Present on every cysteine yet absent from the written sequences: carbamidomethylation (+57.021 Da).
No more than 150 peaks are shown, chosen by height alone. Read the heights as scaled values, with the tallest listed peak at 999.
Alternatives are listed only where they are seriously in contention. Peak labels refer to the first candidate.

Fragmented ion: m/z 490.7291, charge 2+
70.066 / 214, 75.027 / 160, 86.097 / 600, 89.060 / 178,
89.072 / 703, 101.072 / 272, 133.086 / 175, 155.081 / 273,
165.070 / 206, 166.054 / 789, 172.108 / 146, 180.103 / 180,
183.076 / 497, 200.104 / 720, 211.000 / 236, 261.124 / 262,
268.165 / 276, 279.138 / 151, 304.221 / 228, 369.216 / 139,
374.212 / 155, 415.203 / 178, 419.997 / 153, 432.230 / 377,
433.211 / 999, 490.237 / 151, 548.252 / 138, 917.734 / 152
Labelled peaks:
166.054: y1
279.138: y2
433.211: y4
200.104: b2
548.252: b6
369.216: y4-CH4SO
415.203: y4-H2O
183.076: b2-NH3
172.108: a2
155.081: int PG
268.165: int PGL
70.066: imm. P
86.097: imm. L/I
101.072: imm. Q
Match: AQYGGAPGLM(ox) 80%
Observed mass: 979.444 Da

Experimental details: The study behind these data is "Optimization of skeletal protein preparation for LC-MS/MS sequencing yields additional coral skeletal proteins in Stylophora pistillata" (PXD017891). Taxonomy: Stylophora pistillata. Sample details: material: skeleton organic matrix; extract: water-insoluble organic matrix (ISOM). The digest was prepared with trypsin. Instrument = Orbitrap Fusion Lumos.